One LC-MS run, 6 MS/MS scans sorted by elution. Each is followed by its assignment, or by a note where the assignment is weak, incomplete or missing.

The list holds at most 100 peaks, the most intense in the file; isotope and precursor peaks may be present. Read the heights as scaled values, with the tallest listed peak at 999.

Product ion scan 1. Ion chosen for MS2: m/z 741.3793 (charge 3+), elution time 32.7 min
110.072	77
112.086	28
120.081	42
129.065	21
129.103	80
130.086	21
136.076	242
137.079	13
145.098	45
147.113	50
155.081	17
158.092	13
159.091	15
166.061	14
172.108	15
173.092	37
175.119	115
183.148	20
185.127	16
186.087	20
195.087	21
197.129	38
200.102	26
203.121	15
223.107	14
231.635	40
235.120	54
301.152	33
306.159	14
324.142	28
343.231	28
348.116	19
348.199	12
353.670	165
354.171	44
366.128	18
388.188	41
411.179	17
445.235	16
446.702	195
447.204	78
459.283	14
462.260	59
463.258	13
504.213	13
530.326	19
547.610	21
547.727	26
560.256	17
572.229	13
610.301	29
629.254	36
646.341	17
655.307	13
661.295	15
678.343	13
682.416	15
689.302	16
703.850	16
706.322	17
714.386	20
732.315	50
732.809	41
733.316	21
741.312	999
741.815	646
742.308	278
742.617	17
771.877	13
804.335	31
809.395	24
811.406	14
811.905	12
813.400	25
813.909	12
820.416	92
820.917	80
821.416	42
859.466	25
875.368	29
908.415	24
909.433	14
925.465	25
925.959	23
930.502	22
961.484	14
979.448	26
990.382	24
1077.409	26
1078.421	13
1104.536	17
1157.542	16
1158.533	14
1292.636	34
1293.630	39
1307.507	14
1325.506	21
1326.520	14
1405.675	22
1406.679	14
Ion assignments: 147.113 y1 +K; 459.283 y4 +IQA; 530.326 y5 +A; 859.466 y8 +TDI; 930.502 y9 +A; 610.301 b5; 908.415 b9; 979.448 b10 +A; 129.103 y1-H2O; 130.086 y1-NH3; 463.258 b4-H2O; 203.121 a2; 110.072 Imm-H
Peptide call: VMIHQ[Deamidated]PSGGAQGQATDIAIQAK
Estimated confidence: fair
Measured neutral mass: 2221.116 Da

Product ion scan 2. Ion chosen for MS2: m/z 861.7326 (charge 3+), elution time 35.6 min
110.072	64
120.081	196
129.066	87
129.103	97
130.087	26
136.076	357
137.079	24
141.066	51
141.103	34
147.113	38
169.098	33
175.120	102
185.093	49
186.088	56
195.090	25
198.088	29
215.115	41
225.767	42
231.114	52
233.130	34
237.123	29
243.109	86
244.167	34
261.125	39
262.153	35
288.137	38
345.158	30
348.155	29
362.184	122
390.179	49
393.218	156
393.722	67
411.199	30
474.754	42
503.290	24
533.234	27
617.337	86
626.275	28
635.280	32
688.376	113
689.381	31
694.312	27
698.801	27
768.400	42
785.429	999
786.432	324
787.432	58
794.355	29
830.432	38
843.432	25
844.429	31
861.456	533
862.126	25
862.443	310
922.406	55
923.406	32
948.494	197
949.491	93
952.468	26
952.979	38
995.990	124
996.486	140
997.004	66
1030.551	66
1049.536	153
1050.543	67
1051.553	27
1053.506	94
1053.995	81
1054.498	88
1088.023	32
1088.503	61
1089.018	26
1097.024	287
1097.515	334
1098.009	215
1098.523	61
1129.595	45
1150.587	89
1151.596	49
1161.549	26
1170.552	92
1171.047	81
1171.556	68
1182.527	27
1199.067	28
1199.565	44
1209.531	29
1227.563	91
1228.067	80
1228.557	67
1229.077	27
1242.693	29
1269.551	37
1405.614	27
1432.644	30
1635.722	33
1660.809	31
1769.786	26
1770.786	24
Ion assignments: 175.120 y1 +R; 262.153 y2 +S; 503.290 y4 +QI; 617.337 y5 +N; 688.376 y6 +A; 785.429 y7 +P; 393.218 y7++; 948.494 y8 +Y; 474.754 y8++; 1049.536 y9 +T; 1150.587 y10 +T; 1660.809 y14; 952.468 y16++ +SR; 995.990 y17++ +S; 1053.506 y18++ +D; 1097.024 y19++ +S; 1170.552 y20++ +F; 1199.067 y21++ +G; 1227.563 y22++ +G; 129.066 b2 +GA; 186.088 b3 +G; 243.109 b4 +G; 390.179 b5 +F; 922.406 b10; 1182.527 b12 +PY; 1269.551 b13 +S; 635.280 b13++; 768.400 y7-NH3; 1088.023 y19-H2O++; 1088.503 y19-NH3++; 1161.549 y20-H2O++; 626.275 b13-H2O++; 215.115 a4; 362.184 a5; 141.103 internal PA-CO; 169.098 internal PA; 233.130 internal PY-CO; 261.125 internal PY; 348.155 internal PYS; 411.199 internal PANQ; 120.081 Imm-F; 136.076 Imm-Y; 137.079 Imm-Y isotope; 393.722 y7++ isotope; 689.381 y6 isotope; 786.432 y7 isotope; 787.432 y7 2nd isotope; 923.406 b10 isotope; 949.491 y8 isotope; 996.486 y17++ isotope; 1050.543 y9 isotope; 1051.553 y9 2nd isotope; 1151.596 y10 isotope; 1171.047 y20++ isotope; 1171.556 y20++ 2nd isotope; 1199.565 y21++ isotope; 1228.067 y22++ isotope
Peptide call: GAGGFSDSSRPYSYTTYPANQISR picked at isotope +1
Estimated confidence: firm
Measured neutral mass: 2582.176 Da (M+1 peak)

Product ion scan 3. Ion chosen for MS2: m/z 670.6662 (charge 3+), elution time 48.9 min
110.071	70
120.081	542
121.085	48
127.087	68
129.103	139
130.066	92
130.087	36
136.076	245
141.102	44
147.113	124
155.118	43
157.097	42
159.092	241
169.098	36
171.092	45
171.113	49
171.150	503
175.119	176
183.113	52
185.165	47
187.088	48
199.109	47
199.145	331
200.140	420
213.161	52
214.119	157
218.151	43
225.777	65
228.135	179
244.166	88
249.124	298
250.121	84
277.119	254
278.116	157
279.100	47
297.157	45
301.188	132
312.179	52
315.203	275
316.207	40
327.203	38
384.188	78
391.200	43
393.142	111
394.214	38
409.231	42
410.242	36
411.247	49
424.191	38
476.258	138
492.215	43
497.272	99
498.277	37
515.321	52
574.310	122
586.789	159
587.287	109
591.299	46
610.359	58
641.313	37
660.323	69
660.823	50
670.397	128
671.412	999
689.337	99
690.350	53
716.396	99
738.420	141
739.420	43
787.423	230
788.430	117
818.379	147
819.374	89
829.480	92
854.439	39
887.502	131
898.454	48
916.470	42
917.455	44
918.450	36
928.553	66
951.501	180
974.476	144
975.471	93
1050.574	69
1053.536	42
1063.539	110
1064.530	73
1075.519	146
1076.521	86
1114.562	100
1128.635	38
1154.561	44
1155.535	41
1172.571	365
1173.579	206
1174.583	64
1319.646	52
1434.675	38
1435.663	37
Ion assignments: 175.119 y1 +R; 312.179 y2 +H; 411.247 y3 +V; 574.310 y4 +Y; 689.337 y5 +D; 818.379 y6 +E; 917.455 y7 +V; 974.476 y8 +G; 1075.519 y9 +T; 1172.571 y10 +P; 586.789 y10++; 1319.646 y11 +F; 660.323 y11++; 1434.675 y12 +D; 199.145 b2 +VV; 690.350 b6; 1154.561 y10-H2O; 1155.535 y10-NH3; 171.150 a2; 393.142 internal NYD; 110.071 Imm-H; 120.081 Imm-F; 136.076 Imm-Y; 121.085 Imm-F isotope; 587.287 y10++ isotope; 660.823 y11++ isotope; 918.450 y7 isotope; 975.471 y8 isotope; 1076.521 y9 isotope; 1173.579 y10 isotope; 1174.583 y10 2nd isotope
Peptide call: VVVNYDFPTGVEDYVHR picked at isotope +1
Estimated confidence: firm
Measured neutral mass: 2008.977 Da (M+1 peak)

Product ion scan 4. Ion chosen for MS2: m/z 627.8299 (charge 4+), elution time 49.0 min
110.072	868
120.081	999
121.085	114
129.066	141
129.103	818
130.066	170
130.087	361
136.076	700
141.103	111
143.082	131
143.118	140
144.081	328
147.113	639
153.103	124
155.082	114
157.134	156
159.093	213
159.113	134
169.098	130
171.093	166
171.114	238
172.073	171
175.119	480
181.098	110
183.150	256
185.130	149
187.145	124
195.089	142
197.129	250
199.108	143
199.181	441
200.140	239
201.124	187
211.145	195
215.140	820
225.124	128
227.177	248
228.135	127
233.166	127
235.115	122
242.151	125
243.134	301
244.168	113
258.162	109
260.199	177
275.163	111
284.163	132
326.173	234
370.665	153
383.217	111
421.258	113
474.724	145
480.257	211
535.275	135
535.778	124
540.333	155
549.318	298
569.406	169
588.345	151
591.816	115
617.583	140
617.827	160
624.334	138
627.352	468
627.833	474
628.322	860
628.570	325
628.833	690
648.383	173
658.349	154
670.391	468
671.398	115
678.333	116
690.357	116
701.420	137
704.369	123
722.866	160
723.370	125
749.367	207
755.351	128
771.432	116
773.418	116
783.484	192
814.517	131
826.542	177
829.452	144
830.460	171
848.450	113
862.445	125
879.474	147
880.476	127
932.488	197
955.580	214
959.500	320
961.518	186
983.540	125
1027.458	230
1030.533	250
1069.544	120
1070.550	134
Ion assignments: 175.119 y1 +R; 383.217 y3 +AH; 932.488 y8; 1069.544 y9 +H; 535.275 y9++; 591.816 y10++ +L; 722.866 y12++ +DF; 195.089 b2 +HG; 421.258 b4 +LL; 549.318 b5 +Q; 275.163 b5++; 648.383 b6 +V; 701.420 b7-H2O; 830.460 b8-H2O; 110.072 Imm-H; 120.081 Imm-F; 121.085 Imm-F isotope; 535.778 y9++ isotope; 723.370 y12++ isotope; 1070.550 y9 isotope
Peptide call: HGLLQVAETLDFLHNNAHLAHR picked at isotope +2
Estimated confidence: good
Measured neutral mass: 2507.290 Da (M+2 peak)

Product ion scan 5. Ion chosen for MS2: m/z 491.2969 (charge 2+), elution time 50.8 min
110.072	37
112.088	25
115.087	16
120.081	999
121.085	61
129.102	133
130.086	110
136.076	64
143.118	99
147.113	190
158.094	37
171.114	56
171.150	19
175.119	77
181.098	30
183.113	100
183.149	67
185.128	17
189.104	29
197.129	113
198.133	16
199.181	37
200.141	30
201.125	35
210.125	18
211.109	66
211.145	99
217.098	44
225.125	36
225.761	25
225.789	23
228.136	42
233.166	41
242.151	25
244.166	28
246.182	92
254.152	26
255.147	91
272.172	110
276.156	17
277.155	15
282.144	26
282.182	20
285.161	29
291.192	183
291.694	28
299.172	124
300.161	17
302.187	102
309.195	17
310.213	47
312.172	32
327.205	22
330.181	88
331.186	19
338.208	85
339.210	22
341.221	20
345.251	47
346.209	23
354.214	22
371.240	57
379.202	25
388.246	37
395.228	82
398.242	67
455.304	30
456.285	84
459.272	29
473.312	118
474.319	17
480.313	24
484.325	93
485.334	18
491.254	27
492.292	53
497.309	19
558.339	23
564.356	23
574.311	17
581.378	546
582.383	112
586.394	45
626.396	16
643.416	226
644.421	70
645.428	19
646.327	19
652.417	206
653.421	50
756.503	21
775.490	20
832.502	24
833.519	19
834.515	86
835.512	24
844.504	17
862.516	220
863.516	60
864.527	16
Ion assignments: 175.119 y1 +R; 272.172 y2 +P; 371.240 y3 +V; 484.325 y4 +L; 581.378 y5 +P; 291.192 y5++; 652.417 y6 +A; 834.515 y8 +S[Dehydrated]L; 217.098 b2 +FS[Dehydrated]; 330.181 b3 +L; 158.094 y1-NH3; 255.147 y2-NH3; 354.214 y3-NH3; 564.356 y5-NH3; 312.172 b3-H2O; 189.104 a2; 302.187 a3; 183.113 internal S[Dehydrated]L; 183.149 internal PL-CO; 185.128 internal LA; 197.129 internal VP; 211.145 internal PL; 254.152 internal S[Dehydrated]LA; 282.182 internal LAP; 310.213 internal PLV; 112.088 Imm-R-NH3; 120.081 Imm-F; 121.085 Imm-F isotope; 198.133 internal VP isotope; 291.694 y5++ isotope; 331.186 b3 isotope; 582.383 y5 isotope; 653.421 y6 isotope; 835.512 y8 isotope
Peptide call: FS[Dehydrated]LAPLVPR
Estimated confidence: good
Measured neutral mass: 980.579 Da

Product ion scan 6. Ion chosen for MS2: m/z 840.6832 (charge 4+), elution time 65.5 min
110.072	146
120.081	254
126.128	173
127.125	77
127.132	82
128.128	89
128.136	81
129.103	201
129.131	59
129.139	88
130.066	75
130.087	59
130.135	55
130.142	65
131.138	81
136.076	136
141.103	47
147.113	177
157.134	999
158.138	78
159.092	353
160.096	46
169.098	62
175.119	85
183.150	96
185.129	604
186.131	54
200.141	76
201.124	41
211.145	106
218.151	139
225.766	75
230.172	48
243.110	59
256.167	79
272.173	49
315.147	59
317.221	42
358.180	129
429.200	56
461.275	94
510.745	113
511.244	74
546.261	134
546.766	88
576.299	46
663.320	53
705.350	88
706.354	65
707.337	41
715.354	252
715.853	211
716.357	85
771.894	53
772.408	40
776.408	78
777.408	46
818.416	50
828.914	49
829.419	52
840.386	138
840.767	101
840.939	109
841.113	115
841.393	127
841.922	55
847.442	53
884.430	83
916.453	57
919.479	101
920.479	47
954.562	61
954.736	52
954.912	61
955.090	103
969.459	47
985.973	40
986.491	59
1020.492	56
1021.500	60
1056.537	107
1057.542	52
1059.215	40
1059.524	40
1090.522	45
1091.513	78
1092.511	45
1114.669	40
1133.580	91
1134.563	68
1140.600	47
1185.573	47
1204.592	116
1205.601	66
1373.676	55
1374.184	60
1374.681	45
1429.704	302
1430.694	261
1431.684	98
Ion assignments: 147.113 y1 +K; 218.151 y2 +A; 317.221 y3 +V; 461.275 y5 +GS; 576.299 y6 +D; 705.350 y7 +E; 818.416 y8 +L; 919.479 y9 +T; 1056.537 y10 +H; 1185.573 y11 +E; 1429.704 y13 +PF; 715.354 y13++; 771.894 y14++ +L; 828.914 y15++ +N; 985.973 y17++ +WQ; 1373.676 y24++; 185.129 b2 +AI; 256.167 b3 +A; 847.442 b8; 129.103 y1-H2O; 130.087 y1-NH3; 200.141 y2-H2O; 201.124 y2-NH3; 884.430 y16-NH3++; 1091.513 y19-NH3++; 157.134 a2; 141.103 internal AP-CO; 169.098 internal AP; 183.150 internal PI-CO; 211.145 internal PI; 243.110 internal QN; 315.147 internal WQ; 358.180 internal PIM[Oxidation]; 429.200 internal LAED; 110.072 Imm-H; 120.081 Imm-F; 159.092 Imm-W; 158.138 a2 isotope; 160.096 Imm-W isotope; 186.131 b2 isotope; 706.354 y7 isotope; 715.853 y13++ isotope; 716.357 y13++ 2nd isotope; 829.419 y15++ isotope; 920.479 y9 isotope; 1057.542 y10 isotope; 1374.184 y24++ isotope; 1374.681 y24++ 2nd isotope
Peptide call: AIAPIM[Oxidation]PHLAEDIWQNLPFEHTLEDGSVAK picked at isotope +1
Estimated confidence: fair
Measured neutral mass: 3358.704 Da (M+1 peak)

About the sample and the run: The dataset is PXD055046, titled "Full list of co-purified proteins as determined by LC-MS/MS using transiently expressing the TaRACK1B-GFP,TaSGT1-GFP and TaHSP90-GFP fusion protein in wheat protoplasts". Sample: Triticum aestivum. Sample conditions: material: protoplasts; genotype: transient expression of TaSGT1-GFP; treatment: bait TaSGT1-GFP; time: 16 h after transfection; extract: immunoprecipitation eluate. The protease here was trypsin. Tandem mass spectra were obtained by HCD.